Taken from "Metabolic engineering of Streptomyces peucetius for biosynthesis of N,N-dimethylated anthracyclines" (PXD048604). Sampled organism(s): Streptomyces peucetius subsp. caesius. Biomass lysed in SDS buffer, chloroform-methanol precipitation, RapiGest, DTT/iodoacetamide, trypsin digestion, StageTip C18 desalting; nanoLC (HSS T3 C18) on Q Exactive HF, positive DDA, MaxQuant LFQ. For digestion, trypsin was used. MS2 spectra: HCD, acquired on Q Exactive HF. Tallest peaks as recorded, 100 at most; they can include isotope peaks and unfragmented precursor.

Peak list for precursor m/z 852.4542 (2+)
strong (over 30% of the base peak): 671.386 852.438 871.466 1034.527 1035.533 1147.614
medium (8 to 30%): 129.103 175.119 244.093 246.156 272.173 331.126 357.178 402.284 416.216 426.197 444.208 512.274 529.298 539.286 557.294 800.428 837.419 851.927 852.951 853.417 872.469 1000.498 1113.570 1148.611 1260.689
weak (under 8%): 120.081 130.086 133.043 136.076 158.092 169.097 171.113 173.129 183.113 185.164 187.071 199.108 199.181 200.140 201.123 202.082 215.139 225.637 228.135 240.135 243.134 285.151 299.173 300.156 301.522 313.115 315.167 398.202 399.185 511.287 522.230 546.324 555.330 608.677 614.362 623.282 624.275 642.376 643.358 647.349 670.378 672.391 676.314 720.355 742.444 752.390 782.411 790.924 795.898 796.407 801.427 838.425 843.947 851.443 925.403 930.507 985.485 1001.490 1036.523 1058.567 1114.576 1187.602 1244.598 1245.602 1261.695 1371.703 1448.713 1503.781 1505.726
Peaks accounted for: y1 at 175.119; y3 at 402.284; y5 at 614.362; y6 at 671.386; y7 at 800.428; y8 at 871.466; y9 at 1034.527; y10 at 1147.614; y11 at 1260.689; y14 at 1503.781; y14(2+) at 752.390; b2 at 201.123; b4 at 315.167; b5 at 444.208; b6 at 557.294; b7 at 670.378; b12 at 1187.602; y1-17 at 158.092; y7-18 at 782.411; b2-18 at 183.113; b3-18 at 240.135; b5-18 at 426.197; b6-18 at 539.286; a2 at 173.129; a5 at 416.216; a6 at 529.298; precursor-17(2+) at 843.947; GE internal at 187.071; SGG internal at 202.082; EL-28 internal at 215.139; EL internal at 243.134; GGE internal at 244.093; GEL internal at 300.156; SGGE internal at 331.126; GGEL internal at 357.178; GPDK internal at 398.202; immonium Y at 136.076; y6 13C at 672.391; y7 13C at 801.427; y8 13C at 872.469; y9 13C at 1035.533; y10 13C at 1148.611; y11 13C at 1261.695
Best match: LSGGELIYAEGPDKVR
Probability correct: 99%
Also possible: none
Mods: none | Explained intensity: 55% | From protein: Type VII secretion protein EccB (eccB, A0ABY6IDF4) | Residues: 191-206 | Precursor neutral mass: 1702.894 Da